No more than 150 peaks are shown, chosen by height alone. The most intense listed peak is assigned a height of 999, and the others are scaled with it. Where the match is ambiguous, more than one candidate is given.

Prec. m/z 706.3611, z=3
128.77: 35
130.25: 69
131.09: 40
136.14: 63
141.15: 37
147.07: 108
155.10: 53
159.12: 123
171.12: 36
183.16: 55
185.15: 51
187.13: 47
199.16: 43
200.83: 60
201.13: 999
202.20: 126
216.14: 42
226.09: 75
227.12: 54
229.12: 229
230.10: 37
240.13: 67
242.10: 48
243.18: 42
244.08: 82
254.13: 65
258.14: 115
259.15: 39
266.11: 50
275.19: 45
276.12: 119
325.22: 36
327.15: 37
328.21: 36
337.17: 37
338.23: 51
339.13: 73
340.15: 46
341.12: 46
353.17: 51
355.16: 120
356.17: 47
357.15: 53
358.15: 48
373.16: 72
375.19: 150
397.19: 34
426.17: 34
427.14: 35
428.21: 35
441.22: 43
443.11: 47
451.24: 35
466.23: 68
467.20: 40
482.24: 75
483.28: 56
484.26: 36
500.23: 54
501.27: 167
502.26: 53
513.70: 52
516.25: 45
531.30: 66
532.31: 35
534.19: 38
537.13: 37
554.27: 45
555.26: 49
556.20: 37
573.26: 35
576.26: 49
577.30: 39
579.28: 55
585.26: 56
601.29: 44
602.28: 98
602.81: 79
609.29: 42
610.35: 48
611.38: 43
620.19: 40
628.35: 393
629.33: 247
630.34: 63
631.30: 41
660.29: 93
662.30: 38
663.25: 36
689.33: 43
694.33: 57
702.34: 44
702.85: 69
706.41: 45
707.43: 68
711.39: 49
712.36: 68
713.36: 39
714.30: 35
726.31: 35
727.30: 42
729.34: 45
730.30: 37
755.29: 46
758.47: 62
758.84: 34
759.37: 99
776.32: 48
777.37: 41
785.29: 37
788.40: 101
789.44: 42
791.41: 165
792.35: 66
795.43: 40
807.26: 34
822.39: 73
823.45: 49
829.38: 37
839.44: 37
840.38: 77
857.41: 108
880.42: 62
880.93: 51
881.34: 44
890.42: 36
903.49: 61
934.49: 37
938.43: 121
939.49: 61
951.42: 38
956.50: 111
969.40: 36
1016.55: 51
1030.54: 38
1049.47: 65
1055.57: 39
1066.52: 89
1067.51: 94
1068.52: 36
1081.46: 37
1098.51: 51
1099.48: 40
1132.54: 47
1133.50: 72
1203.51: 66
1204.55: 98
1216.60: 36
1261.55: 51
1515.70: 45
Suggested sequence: DLEGWLSLHQFYPGVVEK
Confidence: confident
Chemical formula: C100H145N23O28 | Mass error: -0.7 ppm | From protein: Haloacid dehalogenase-like hydrolase (Tery_2614, Q111L5) | Species: Trichodesmium erythraeum | Precursor neutral mass: 2116.061 Da | Order not shown by the fragments: D1-L2, G4-W5, S7-L8, G14-V15
Explained peaks: 136.14 immonium Y, 147.07 y1, 159.12 immonium W, 201.13 a2, 229.12 b2, 258.14 y2-H2O, 276.12 y2, 357.15 y3-H2O, 375.19 y3, 531.30 y5, 601.29 b5, 602.28 y10++, 610.35 y6-H2O, 628.35 y6, 702.34 y12++, 759.37 y13++, 791.41 y7, 792.35 y7 M+1, 880.42 y15++, 938.43 y8, 939.49 y8 M+1, 1066.52 y9, 1203.51 y10

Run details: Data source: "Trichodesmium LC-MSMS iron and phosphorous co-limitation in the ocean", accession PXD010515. Sample source (organism): Trichodesmium erythraeum IMS101. Conditions of this sample: strain: IMS101. The protease used was trypsin. Mass spectrometer: Orbitrap Fusion. The fragment scans are low resolution (about ±0.5 m/z).